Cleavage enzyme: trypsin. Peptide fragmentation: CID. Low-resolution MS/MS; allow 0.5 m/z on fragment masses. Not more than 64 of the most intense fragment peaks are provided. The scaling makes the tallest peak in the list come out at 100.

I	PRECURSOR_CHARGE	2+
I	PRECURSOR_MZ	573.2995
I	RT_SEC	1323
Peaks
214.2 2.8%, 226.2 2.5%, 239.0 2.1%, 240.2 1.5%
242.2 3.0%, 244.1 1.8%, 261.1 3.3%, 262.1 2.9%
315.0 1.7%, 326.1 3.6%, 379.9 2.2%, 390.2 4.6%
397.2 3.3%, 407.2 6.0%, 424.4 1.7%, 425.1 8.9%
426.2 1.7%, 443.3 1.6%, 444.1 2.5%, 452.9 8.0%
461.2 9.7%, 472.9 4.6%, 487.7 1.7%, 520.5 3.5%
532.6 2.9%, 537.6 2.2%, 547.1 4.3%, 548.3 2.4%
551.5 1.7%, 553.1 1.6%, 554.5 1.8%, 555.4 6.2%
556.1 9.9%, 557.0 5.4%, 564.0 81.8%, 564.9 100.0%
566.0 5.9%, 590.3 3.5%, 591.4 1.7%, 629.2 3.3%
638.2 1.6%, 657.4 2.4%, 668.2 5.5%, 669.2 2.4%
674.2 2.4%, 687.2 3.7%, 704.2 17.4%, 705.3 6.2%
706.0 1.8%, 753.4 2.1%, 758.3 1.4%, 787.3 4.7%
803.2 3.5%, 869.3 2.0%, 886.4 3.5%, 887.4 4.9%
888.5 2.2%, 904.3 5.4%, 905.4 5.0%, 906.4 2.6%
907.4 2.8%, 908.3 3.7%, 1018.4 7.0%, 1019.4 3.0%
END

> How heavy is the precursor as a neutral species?
In daltons, 1144.584, from (m/z − 1.00728) × 2.

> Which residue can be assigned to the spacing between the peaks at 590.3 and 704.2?
gap=113.9; residue=asparagine (N); residue mass=114.0

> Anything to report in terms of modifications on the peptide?
None.

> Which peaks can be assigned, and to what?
{"262.1": "y(2) +SR", "390.2": "y(3) +Q", "461.2": "y(4) +A", "590.3": "y(5) +E", "704.2": "y(6) +N", "242.2": "b(2) +QI", "556.1": "b(5) +TVN", "687.2": "y(6)-NH3", "886.4": "y(8)-H2O", "887.4": "y(8)-NH3", "326.1": "b(3)-NH3", "425.1": "b(4)-NH3", "668.2": "b(6)-NH3", "214.2": "a(2)", "564.0": "prec-H2O^2", "426.2": "b(4)-NH3 13C", "591.4": "y(5) 13C", "669.2": "b(6)-NH3 13C", "705.3": "y(6) 13C", "888.5": "y(8)-NH3 13C"}

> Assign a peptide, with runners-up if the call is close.
QITVNEAQSR, high

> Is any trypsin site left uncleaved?
Missed cleavages: none.